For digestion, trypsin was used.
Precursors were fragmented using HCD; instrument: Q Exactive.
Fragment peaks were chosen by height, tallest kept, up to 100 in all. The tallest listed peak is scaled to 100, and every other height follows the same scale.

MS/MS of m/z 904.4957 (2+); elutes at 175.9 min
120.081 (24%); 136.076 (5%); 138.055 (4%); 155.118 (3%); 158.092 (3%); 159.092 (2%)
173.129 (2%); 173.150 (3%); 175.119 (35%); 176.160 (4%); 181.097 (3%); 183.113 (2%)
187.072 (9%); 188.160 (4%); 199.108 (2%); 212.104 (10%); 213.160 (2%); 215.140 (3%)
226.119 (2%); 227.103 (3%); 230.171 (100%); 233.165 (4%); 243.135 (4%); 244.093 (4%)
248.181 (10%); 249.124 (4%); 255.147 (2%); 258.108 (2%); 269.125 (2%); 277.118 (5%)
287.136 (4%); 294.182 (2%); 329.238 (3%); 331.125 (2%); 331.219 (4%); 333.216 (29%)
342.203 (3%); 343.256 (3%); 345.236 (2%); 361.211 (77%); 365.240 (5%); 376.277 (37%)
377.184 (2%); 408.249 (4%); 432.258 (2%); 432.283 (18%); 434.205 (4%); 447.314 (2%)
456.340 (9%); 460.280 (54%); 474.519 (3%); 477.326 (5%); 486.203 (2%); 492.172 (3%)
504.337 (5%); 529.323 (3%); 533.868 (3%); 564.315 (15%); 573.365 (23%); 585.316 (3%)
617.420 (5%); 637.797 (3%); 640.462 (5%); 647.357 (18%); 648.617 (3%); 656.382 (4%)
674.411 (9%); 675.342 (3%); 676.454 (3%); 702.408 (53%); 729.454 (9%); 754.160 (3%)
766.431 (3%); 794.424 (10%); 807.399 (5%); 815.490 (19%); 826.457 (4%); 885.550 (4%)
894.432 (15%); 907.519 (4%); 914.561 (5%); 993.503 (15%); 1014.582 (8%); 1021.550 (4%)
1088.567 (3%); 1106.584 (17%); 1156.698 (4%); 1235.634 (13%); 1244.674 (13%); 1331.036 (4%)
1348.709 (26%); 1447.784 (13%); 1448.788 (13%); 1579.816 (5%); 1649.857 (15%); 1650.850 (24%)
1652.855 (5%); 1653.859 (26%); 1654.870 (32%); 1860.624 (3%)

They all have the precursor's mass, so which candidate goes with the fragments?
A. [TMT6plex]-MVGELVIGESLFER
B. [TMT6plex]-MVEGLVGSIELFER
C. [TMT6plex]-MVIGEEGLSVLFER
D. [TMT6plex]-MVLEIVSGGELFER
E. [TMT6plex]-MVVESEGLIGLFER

D, [TMT6plex]-MVLEIVSGGELFER. Number of matched b and y ions: 7 for A, 7 for B, 10 for C, 16 for D and 7 for E.

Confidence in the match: 0.99
Fragment ions:
120.081,imm(F)
158.092,y1-NH3
175.119,y1
187.072,internal GE
213.160,internal VL
215.140,internal LE-CO
230.171,tag ion
243.135,internal LE
244.093,internal GGE
249.124,internal FE-CO
277.118,internal FE
287.136,y2-NH3
331.125,internal SGGE
333.216,a1
342.203,internal VLE
361.211,b1
432.283,a2
434.205,y3-NH3
460.280,b2
564.315,y4
573.365,b3
674.411,a4
675.342,y5-H2O
702.408,b4
807.399,y7
815.490,b5
894.432,y8
914.561,b6
993.503,y9
1088.567,y10-H2O
1106.584,y10
1235.634,y11
1244.674,b10
1348.709,y12
1447.784,y13
1448.788,y13 isotope